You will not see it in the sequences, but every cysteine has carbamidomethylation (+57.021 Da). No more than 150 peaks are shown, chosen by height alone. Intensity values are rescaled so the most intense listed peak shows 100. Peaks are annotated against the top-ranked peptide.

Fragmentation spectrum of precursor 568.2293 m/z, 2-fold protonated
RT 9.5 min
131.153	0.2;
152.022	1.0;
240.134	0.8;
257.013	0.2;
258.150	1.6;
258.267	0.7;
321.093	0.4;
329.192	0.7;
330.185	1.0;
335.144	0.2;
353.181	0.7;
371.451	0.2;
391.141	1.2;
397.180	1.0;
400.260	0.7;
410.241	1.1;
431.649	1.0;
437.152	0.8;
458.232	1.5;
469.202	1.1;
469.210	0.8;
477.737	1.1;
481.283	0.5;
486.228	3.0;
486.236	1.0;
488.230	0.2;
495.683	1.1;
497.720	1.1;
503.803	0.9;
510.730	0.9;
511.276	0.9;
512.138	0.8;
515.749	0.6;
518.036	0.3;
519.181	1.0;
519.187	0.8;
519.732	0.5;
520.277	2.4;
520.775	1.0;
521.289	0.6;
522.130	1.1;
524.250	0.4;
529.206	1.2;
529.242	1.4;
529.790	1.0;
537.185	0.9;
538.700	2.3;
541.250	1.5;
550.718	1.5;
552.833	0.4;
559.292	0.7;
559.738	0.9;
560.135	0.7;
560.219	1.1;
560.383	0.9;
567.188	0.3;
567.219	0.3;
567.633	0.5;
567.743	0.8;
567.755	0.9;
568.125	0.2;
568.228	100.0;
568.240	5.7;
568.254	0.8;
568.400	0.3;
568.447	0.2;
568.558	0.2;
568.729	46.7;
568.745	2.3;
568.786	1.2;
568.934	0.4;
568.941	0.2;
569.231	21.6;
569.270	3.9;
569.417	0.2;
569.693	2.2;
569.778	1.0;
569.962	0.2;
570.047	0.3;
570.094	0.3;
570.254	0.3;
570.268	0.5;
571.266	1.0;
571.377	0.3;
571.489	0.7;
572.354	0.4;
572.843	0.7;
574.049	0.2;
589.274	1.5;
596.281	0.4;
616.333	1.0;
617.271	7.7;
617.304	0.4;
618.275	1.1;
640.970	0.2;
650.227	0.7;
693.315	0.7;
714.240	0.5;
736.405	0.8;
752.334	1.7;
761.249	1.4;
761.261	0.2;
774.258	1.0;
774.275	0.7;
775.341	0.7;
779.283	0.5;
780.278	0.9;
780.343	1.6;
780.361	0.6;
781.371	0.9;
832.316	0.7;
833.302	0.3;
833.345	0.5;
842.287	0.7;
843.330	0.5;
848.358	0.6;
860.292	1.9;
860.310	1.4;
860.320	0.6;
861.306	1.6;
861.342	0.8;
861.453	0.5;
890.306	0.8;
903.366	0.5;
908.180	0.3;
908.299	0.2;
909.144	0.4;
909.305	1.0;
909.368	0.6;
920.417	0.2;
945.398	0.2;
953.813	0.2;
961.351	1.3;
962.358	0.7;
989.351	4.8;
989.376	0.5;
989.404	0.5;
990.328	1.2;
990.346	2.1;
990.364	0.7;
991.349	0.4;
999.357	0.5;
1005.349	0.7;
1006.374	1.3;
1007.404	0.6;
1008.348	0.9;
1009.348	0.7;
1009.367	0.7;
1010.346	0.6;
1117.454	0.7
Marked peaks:
mz,ion
258.15,y2-H2O
329.19,a3
469.20,b4-NH3
486.23,b4
519.19,y3
568.23,p++
617.27,b5
618.28,b5 M+1
650.23,y4
761.25,y5-H2O
779.28,y5
842.29,b6-H2O
860.31,b6
890.31,y6-H2O
908.30,y6
961.35,a7
962.36,a7 M+1
989.35,b7
Best candidate: AREEMY(ph)EK, almost certain
Modified residues: phosphorylation on Y6 | Monoisotopic mass: 1134.4417 Da | Intensity explained: 42% | Backbone bonds with an ion: 6 of 7 | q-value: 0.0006 | Protein: Progesterone-induced-blocking factor 1 (PIBF1, Q8WXW3) | Location: 354-361 | Protein's organism: Homo sapiens | Measured neutral mass: 1134.444 Da | Residues the ladder does not order: A1-R2

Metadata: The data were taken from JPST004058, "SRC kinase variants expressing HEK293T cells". Species of origin: Homo sapiens. Sample details: strain: HEK293T; material: cell lysate; extract: TiO2 phosphopeptide enrichment. Digestion of the proteins employed trypsin.